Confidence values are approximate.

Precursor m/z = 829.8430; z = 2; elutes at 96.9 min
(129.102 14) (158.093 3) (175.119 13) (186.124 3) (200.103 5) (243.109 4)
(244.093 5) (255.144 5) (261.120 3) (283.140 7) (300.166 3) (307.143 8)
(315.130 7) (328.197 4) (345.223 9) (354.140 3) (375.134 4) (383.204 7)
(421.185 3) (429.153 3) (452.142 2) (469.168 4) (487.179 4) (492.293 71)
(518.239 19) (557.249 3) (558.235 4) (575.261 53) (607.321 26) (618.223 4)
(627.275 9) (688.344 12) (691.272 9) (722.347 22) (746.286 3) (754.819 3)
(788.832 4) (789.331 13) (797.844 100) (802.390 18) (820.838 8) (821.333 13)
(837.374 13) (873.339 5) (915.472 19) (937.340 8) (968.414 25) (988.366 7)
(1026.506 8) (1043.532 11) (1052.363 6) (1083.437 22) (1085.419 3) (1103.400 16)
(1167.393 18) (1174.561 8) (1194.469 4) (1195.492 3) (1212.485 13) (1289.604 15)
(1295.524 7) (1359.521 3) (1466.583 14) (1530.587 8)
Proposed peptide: KGNM(ox)EDMDDDFGLR - 0.99
Modified residues: oxidation on M4 | Chemical formula: C66H103N19O27S2 | Precursor error: +0.1 ppm | Bonds covered: 12 of 13 | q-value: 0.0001 | Neutral mass: 1657.671 Da | Stretches of unproven order: G12-L13
Marked peaks: 175.119 -> y1, 345.223 -> y3, 492.293 -> y4, 607.321 -> y5, 722.347 -> y6, 837.374 -> y7, 968.414 -> y8, 1083.437 -> y9, 1212.485 -> y10, 1359.521 -> y11, 1530.587 -> y13, 186.124 -> b2, 300.166 -> b3, 691.272 -> b6, 937.340 -> b8, 1052.363 -> b9, 1167.393 -> b10, 158.093 -> y1-NH3, 328.197 -> y3-NH3, 1194.469 -> y10-H2O, 1295.524 -> y11-CH4SO, 1466.583 -> y13-CH4SO, 283.140 -> b3-NH3, 383.204 -> b4-CH4SO, 558.235 -> b5-H2O, 627.275 -> b6-CH4SO, 873.339 -> b8-CH4SO, 988.366 -> b9-CH4SO, 1103.400 -> b10-CH4SO, 797.844 -> precursor-CH4SO++, 820.838 -> precursor-H2O++, 821.333 -> precursor-NH3++

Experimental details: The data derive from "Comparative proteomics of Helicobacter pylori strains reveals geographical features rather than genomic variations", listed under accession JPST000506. The sample: organism: Helicobacter pylori. The proteins were cleaved with trypsin.